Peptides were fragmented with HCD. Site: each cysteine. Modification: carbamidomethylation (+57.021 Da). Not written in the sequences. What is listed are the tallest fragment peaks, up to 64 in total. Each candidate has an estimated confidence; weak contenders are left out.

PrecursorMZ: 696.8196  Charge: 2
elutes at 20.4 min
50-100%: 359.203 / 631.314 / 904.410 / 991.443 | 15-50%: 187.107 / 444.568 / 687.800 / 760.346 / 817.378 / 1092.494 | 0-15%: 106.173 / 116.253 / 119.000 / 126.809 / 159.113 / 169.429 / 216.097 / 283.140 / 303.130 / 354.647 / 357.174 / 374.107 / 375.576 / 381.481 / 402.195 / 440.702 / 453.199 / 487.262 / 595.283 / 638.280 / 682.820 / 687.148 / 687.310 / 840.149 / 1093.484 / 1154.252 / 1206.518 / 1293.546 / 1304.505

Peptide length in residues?
14 residues long.

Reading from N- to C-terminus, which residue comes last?
Arginine (R)

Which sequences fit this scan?
VSNTSSGEGSQPSR
Certainty: 0.99

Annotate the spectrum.
y3 359.203
y4 487.262
y6 631.314
y7 760.346
y8 817.378
y9 904.410
y10 991.443
y11 1092.494
y12 1206.518
y13 1293.546
b2 187.107
b4 402.195
y13-H2O++ 638.280
b3-H2O 283.140
a2 159.113
int(NT) 216.097
int(SNT) 303.130

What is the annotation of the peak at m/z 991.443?
The signal at m/z 991.443 is annotated y10: the last 10 residues (SSGEGSQPSR), charge 1+.

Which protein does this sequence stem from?
Ubiquilin-1 (UBQLN1, Q9UMX0), residues 300 to 313.